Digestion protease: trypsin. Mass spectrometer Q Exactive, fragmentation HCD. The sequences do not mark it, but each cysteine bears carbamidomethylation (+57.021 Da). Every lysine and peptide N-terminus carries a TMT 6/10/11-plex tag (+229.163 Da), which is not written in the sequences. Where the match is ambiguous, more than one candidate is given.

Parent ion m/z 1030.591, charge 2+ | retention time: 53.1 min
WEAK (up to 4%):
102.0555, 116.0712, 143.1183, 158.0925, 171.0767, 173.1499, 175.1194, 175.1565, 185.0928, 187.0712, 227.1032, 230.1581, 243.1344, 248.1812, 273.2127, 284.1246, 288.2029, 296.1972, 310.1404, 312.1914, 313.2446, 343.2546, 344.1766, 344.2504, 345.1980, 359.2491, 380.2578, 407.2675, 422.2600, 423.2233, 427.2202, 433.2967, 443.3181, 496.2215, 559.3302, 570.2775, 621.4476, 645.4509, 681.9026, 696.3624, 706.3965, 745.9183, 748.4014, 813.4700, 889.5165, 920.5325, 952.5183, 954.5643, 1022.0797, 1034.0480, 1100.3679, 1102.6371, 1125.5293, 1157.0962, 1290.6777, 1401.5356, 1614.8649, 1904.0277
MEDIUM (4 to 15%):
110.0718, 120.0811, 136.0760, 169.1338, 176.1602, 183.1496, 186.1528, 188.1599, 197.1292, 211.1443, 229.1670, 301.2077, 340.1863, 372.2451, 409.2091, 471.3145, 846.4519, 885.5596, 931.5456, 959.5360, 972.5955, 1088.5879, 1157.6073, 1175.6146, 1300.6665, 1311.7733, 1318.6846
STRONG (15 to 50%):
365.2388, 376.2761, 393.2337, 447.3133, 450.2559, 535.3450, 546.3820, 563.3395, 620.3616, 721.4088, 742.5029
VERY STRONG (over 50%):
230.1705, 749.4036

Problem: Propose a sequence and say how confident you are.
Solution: YGIGEPLESE[Methyl]PVVAK
Probability: 90%
Close rivals: none

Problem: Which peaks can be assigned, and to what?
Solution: Imm-E = 102.06 | Imm-Y = 136.08 | PV-CO internal = 169.13 | PL-CO internal = 183.15 | GE internal = 187.07 | PV internal = 197.13 | PL internal = 211.14 | EP internal = 227.10 | intact tag = 230.17 | LE internal = 243.13 | GEP internal = 284.12 | PVV internal = 296.20 | EPL internal = 340.19 | y1-NH3 = 359.25 | a1 = 365.24 | y1 = 376.28 | b1 = 393.23 | a2 = 422.26 | PLES internal = 427.22 | y2 = 447.31 | b2 = 450.26 | a3 = 535.35 | y3 = 546.38 | b3 = 563.34 | PLESE[Methyl] internal = 570.28 | b4 = 620.36 | y4 = 645.45 | a5 = 721.41 | y5 = 742.50 | b5 = 749.40 | b6 = 846.45 | y6 = 885.56 | a7 = 931.55 | b7 = 959.54 | y7 = 972.60 | p-NH3^2 = 1022.08 | b8 = 1088.59 | b9-H2O = 1157.61 | b9 = 1175.61 | a10 = 1290.68 | b10-H2O = 1300.67 | y10 = 1311.77 | b10 = 1318.68

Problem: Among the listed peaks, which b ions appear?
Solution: b1, b2, b3, b4, b5, b6, b7, b8, b9 and b10.

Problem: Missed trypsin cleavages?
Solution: No missed sites.